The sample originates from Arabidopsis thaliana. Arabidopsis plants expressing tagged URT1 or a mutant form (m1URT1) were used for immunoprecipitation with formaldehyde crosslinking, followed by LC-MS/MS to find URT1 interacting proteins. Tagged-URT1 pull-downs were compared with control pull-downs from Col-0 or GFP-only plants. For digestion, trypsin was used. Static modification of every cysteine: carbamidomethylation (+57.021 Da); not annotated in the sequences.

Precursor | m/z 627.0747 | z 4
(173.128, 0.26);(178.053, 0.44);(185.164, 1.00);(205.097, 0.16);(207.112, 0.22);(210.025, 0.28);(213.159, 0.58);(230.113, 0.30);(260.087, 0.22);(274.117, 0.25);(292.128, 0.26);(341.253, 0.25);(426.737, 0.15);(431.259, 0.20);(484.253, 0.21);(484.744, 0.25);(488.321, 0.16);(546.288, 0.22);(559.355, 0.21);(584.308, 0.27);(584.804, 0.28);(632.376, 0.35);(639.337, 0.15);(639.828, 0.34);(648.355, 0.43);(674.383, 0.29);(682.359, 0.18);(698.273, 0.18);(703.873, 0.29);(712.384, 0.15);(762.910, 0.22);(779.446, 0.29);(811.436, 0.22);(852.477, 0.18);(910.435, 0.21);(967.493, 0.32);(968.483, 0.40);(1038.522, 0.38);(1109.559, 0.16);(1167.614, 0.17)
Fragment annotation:
| m/z | ion |
|---|---|
| 260.087 | int(SGD) |
| 274.117 | int(FGS-H2O) |
| 292.128 | int(FGS) |
| 341.253 | b3 |
| 426.737 | y8(2+) |
| 431.259 | y4 |
| 484.253 | y9(2+) |
| 488.321 | b4 |
| 584.308 | y11(2+) |
| 584.804 | y11(2+) isotope |
| 632.376 | b6 |
| 639.337 | y12-H2O(2+) |
| 639.828 | y12-NH3(2+) |
| 682.359 | y6 |
| 779.446 | b7 |
| 852.477 | y8 |
| 967.493 | y9 |
| 1038.522 | b10 |
| 1109.559 | b11 |
| 1167.614 | y11 |
Best candidate: KLVFGSFSGDATQSLN[+0.9840]GLHNGNLK (prob. 85%) or another sequence or form (prob. 15%)
Modifications: deamidation on N16; Error: +1.5 ppm; Measured neutral mass: 2504.270 Da